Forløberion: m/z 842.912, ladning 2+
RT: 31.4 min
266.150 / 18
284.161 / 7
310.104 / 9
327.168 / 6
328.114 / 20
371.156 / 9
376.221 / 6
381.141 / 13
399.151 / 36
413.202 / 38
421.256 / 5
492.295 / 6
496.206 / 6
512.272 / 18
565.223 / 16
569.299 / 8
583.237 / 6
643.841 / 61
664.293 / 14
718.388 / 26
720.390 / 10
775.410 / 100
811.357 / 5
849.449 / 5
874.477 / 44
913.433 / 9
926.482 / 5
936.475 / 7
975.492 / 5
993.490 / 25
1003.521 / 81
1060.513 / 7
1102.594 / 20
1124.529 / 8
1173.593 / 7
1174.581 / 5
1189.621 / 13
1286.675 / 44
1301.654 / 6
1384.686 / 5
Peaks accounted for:
421.256,y3
492.295,y4
718.388,y6
775.410,y7
874.477,y8
1003.521,y9
1102.594,y10
1189.621,y11
1286.675,y12
643.841,y12²⁺
328.114,b3
399.151,b4
496.206,b5
583.237,b6
310.104,b3-H2O
381.141,b4-H2O
565.223,b6-H2O
664.293,b7-H2O
371.156,a4
266.150,int PSV-H2O
284.161,int PSV
413.202,int PSVE
512.272,int PSVEV
Match: [Gln->pyro-Glu]-QDTAPSVEVGPEAFVR - 99%
Calculated monoisotopic mass: 1683.8104 Da; Intensity explained: 83%; From protein: Serine/threonine protein kinase (MXAN_6570, Q1CY31); Residues: 443-458; Measured neutral mass: 1683.809 Da; Order not shown by the fragments: Q1-T3, P11-E12, F14-R16

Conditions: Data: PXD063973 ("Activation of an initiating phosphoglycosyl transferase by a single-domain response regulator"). Taxonomy: Myxococcus xanthus DK 1622. The sample: strain: DK1622 background; material: cells. The digest was prepared with trypsin. The spectra come from Orbitrap Exploris 480, and fragmentation was by HCD.